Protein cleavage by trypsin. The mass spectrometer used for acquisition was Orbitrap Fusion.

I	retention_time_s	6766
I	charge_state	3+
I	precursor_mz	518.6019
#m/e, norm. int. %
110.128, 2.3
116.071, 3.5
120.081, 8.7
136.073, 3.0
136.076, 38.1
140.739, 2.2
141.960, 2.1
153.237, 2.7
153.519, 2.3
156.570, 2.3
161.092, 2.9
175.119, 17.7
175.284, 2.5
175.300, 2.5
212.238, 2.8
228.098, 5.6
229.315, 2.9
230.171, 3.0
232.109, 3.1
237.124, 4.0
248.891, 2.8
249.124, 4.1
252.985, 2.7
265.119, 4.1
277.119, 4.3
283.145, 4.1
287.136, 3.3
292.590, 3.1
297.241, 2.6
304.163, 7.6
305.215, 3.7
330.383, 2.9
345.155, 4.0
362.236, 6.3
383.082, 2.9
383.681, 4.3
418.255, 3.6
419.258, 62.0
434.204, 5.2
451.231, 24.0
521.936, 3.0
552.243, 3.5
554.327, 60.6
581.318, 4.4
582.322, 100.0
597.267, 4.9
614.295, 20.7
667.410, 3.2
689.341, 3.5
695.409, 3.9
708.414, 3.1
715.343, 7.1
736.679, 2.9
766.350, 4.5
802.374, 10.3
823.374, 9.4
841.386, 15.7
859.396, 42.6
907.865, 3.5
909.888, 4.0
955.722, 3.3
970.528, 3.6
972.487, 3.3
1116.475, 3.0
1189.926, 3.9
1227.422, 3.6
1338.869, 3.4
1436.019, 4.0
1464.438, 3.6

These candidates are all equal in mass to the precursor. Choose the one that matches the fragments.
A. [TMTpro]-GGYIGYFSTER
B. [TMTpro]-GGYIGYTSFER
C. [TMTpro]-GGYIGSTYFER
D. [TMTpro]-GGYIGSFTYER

C, that is, [TMTpro]-GGYIGSTYFER. Matched b and y ion counts: 9 for A, 10 for B, 12 for C and 10 for D.

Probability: 0.99
Fragment annotation: imm F = 120.081, imm Y = 136.076, y1 = 175.119, int TY-28 = 237.124, int FE-28 = 249.124, int TY = 265.119, int FE = 277.119, y2-17 = 287.136, y2 = 304.163, cleaved tag = 305.215, b1 = 362.236, b2 = 419.258, y3-17 = 434.204, y3 = 451.231, a3 = 554.327, b3 = 582.322, y4-17 = 597.267, y4 = 614.295, a4 = 667.410, b4 = 695.409, y5 = 715.343, y6 = 802.374, y7-18 = 841.386, y7 = 859.396, y8 = 972.487